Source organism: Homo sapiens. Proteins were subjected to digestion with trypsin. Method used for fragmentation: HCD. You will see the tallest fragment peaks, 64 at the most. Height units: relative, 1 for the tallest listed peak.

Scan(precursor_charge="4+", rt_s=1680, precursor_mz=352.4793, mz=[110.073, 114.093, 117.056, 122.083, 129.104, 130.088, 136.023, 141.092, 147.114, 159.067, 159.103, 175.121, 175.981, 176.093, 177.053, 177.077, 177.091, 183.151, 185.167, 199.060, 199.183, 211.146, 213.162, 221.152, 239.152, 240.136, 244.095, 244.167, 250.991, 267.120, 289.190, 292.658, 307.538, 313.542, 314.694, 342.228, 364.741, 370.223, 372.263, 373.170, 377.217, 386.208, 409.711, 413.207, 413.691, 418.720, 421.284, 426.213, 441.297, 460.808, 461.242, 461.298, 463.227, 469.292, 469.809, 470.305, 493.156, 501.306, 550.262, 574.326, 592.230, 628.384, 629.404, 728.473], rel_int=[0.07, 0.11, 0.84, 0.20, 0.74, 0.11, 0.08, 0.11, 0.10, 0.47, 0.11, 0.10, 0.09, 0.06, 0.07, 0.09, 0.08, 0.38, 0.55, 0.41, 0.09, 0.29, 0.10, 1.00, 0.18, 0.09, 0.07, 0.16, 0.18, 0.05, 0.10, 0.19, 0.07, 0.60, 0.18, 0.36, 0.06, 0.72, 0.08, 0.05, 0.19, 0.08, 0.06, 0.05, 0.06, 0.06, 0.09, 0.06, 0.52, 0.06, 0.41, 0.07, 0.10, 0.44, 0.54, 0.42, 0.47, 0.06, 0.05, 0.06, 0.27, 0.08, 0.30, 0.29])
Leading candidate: VRGGVPLVKEKPK
Assignment confidence: 0.99
Formula: C64H115N19O16 | Precursor mass error: +7.9 ppm | Share of listed intensity explained: 42% | Precursor neutral mass: 1405.888 Da
Fragment matches: y1-18 (129.104), y1-17 (130.088), y1 (147.114), b2-17 (239.152), y2 (244.167), y8^3+ (313.542), a4 (342.228), y6^2+ (364.741), b4 (370.223), y3 (372.263), y7^2+ (421.284), a5 (441.297), y8-18^2+ (460.808), y8-17^2+ (461.298), b5 (469.292), y8^2+ (469.809), int. LVKE (470.305), y4 (501.306), y5 (629.404), y6 (728.473)